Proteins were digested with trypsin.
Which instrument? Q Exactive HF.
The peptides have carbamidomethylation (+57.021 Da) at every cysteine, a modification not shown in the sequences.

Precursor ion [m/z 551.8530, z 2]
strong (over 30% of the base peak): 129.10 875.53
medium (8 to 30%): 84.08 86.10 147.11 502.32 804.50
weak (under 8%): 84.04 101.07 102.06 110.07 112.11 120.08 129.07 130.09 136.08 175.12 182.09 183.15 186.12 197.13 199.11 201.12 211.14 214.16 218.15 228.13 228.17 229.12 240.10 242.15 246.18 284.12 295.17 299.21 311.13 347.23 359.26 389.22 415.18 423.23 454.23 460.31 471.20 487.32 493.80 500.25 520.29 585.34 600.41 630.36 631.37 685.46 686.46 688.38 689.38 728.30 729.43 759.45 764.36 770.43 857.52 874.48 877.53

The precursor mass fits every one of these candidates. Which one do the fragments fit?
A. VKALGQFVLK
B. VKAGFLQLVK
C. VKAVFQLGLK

VKAGFLQLVK (B).

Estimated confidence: secure, 99%
What each peak is:
- 129.10: y1-H2O+
- 875.53: y8+
- 86.10: imm(L/I)
- 84.08: imm(K-NH3)
- 502.32: y9++
- 147.11: y1+
- 804.50: y7+
- 228.17: b2+
- 84.04: imm(Q-NH3)
- 130.09: y1-NH3+
- 120.08: imm(F)
- 101.07: imm(Q)
- 211.14: b2-NH3+
- 600.41: y5+
- 359.26: y3+
- 389.22: FLQ internal
- 857.52: b8+
- 299.21: b3+
- 246.18: y2+
- 493.80: y9-NH3++
- 487.32: y4+